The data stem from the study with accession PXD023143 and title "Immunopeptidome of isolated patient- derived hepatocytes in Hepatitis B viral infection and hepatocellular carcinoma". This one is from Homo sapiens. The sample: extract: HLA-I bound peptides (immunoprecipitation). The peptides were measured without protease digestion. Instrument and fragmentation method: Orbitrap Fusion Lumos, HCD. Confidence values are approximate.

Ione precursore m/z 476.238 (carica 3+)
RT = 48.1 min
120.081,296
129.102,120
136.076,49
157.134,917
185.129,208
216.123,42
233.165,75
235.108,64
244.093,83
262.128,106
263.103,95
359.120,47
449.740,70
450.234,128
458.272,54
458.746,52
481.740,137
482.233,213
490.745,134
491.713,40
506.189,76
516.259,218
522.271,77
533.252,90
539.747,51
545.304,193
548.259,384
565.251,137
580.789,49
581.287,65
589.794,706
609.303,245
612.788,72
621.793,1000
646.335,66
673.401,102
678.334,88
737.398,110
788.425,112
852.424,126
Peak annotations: y4 (522.271), y5 +S (609.303), y6 +K (737.398), y7 +D (852.424), y8^2 +Q (490.745), y9^2 +D (548.259), y10^2 +F (621.793), y11^2 +L (678.334), b2 +AL (185.129), y4-CH4SO (458.272), y5-CH4SO (545.304), y6-CH4SO (673.401), y7-CH4SO (788.425), y8-CH4SO^2 (458.746), y8-H2O^2 (481.740), y8-NH3^2 (482.233), y9-CH4SO^2 (516.259), y9-NH3^2 (539.747), y10-CH4SO^2 (589.794), y10-H2O^2 (612.788), y11-CH4SO^2 (646.335), a2 (157.134), int(FD-CO) (235.108), int(DQ) (244.093), int(FD) (263.103), int(DQD) (359.120), int(FDQD) (506.189), imm. F (120.081)
First choice: ALFDQDKSSM[Oxidation]RL - 99%
Modified residues: oxidation on M10 | Formula: C60H99N17O21S | Theoretical neutral mass: 1425.6922 Da | Matched intensity: 86% | Bonds covered: 8 of 11 | Protein: Copine-2 (CPNE2, Q96FN4) | Organism: Homo sapiens | Observed mass: 1425.692 Da | Residues whose order the peaks leave open: S9-L12